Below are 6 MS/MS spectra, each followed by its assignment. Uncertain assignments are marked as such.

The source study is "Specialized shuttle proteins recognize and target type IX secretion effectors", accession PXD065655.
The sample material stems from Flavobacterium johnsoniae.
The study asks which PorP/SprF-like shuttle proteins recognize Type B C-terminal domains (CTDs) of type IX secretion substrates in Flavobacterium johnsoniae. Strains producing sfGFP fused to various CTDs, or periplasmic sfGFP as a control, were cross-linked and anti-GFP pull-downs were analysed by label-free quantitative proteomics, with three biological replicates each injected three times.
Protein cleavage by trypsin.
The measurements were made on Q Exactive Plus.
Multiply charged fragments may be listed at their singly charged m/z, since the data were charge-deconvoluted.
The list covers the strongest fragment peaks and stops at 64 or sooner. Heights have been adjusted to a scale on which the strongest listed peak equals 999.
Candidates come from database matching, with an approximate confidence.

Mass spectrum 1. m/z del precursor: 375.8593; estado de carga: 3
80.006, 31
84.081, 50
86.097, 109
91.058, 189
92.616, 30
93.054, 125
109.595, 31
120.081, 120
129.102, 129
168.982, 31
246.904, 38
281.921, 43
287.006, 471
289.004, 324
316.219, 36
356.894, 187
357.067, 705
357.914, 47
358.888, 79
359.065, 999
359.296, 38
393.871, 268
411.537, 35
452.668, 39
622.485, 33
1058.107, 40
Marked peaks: nothing assigned
ID: not identified

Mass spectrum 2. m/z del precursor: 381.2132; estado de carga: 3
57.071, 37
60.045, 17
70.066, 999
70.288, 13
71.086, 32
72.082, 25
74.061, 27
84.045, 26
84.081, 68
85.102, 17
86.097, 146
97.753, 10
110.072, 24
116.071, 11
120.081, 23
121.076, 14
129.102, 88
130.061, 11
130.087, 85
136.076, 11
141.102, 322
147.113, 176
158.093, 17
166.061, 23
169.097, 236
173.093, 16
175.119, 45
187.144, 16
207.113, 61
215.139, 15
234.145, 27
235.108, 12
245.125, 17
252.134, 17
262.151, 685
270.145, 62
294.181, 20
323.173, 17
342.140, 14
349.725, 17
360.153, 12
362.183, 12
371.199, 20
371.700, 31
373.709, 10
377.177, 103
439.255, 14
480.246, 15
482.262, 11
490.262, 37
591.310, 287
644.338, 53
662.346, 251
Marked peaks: 147.11 y1 +K; 74.06 y1^2; 294.18 y2 +F; 591.31 b5; 662.35 b6 +A; 129.10 y1-H2O; 130.09 y1-NH3; 644.34 b6-H2O; 60.05 immonium S; 72.08 immonium V; 84.08 immonium K-NH3; 86.10 immonium L/I; 120.08 immonium F
ID: KSLFDAVSFK (0.50)

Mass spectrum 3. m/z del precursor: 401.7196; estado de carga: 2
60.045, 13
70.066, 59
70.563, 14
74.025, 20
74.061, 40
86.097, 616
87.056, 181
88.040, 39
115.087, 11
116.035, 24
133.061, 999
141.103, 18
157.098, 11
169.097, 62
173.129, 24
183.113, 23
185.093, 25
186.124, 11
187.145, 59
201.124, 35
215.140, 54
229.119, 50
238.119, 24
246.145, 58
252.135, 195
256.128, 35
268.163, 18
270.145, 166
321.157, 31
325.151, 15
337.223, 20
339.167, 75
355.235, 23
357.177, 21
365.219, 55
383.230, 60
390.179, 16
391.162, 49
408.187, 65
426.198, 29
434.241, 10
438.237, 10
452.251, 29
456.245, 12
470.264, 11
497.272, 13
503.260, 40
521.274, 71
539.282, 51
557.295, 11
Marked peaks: 133.06 y1 +N; 246.15 y2 +L; 357.18 b3 +QLD; 557.30 b5 +SL; 116.04 y1-NH3; 229.12 y2-NH3; 339.17 b3-H2O; 426.20 b4-H2O; 539.28 b5-H2O; 173.13 internal SL-CO; 183.11 internal SL-H2O; 201.12 internal SL; 60.05 immonium S; 86.10 immonium L/I; 87.06 immonium N; 88.04 immonium D
ID: QLDSLLN (0.20) or QLDSILN (0.05)
These differ only by I and L, which have the same mass.

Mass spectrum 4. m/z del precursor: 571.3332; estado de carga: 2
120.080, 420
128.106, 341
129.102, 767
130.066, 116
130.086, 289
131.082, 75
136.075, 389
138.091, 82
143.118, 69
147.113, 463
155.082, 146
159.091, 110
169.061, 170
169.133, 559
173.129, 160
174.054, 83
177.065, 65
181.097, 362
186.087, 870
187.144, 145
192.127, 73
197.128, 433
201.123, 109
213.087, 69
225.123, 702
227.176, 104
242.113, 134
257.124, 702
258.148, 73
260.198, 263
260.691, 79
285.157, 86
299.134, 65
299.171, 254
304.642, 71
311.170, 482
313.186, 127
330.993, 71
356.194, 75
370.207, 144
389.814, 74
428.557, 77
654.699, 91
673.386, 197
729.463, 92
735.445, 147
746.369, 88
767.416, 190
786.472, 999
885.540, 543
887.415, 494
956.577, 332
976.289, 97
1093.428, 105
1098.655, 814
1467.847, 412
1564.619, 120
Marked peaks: 147.11 y1 +K; 260.20 y2 +I; 673.39 y6; 786.47 y7 +I; 956.58 y9 +GI; 186.09 b2 +NA; 356.19 b4 +GI; 129.10 y1-H2O; 130.09 y1-NH3; 169.06 b2-NH3; 285.16 internal NLG
ID: NAGIINLGEIK (0.85)
PTMs: none
Error: +1.4 ppm
Order not shown by the fragments: N1-A2, G3-I4, N6-E9

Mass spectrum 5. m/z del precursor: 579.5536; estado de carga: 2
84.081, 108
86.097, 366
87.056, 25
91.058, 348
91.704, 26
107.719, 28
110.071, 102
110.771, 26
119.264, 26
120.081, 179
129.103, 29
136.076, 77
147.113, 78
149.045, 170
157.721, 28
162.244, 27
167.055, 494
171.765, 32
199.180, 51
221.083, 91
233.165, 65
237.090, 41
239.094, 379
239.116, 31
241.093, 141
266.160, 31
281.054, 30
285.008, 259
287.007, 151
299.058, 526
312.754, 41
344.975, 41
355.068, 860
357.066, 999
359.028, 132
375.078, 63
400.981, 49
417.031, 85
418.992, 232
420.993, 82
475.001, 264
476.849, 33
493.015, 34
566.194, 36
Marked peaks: nothing assigned
ID: not identified

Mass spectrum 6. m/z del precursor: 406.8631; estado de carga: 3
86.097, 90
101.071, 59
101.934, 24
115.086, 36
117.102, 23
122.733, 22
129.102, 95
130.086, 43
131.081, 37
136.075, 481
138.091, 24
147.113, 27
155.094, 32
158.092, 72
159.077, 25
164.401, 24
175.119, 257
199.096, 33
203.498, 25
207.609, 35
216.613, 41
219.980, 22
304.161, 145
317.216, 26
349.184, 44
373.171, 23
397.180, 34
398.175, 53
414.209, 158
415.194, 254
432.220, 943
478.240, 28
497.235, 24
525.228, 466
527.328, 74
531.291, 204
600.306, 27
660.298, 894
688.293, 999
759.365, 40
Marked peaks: nothing assigned
ID: unidentified